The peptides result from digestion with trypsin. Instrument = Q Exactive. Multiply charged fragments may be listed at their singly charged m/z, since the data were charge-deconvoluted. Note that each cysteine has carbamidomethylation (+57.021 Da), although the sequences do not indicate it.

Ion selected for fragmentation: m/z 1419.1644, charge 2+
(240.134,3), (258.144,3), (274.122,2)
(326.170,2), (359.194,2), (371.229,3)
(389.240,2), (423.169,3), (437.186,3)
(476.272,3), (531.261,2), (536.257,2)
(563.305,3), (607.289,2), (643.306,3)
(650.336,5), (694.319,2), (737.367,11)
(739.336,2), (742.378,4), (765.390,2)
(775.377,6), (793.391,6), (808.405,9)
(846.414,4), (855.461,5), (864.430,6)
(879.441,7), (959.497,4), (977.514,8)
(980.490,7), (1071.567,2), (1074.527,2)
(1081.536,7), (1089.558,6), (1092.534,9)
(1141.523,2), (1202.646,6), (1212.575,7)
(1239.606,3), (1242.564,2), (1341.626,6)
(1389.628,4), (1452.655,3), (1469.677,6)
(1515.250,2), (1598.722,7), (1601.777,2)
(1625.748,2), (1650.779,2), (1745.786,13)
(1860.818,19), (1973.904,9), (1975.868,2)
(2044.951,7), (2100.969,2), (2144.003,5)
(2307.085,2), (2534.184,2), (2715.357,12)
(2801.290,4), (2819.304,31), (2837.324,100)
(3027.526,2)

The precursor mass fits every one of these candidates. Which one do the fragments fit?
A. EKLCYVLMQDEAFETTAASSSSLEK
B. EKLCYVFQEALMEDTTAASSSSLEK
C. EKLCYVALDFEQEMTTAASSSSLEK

C: EKLCYVALDFEQEMTTAASSSSLEK. Compare the matched b and y ions: 18 for A, 18 for B and 30 for C.

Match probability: 99%
Annotation: 240.134 (b2-18), 258.144 (b2), 274.122 (LC internal), 371.229 (b3), 389.240 (y3), 423.169 (CYV internal), 437.186 (LCY internal), 476.272 (y4), 531.261 (b4), 536.257 (LCYV internal), 563.305 (y5), 650.336 (y6), 694.319 (b5), 737.367 (y7), 775.377 (b6-18), 793.391 (b6), 808.405 (y8), 846.414 (b7-18), 864.430 (b7), 879.441 (y9), 959.497 (b8-18), 977.514 (b8), 980.490 (y10), 1074.527 (b9-18), 1081.536 (y11), 1092.534 (b9), 1212.575 (y12), 1239.606 (b10), 1341.626 (y13), 1452.655 (y14-17), 1469.677 (y14), 1598.722 (y15), 1625.748 (b13), 1745.786 (y16), 1860.818 (y17), 1973.904 (y18), 2044.951 (y19), 2100.969 (b18), 2144.003 (y20), 2307.085 (y21), 2837.324 (parent)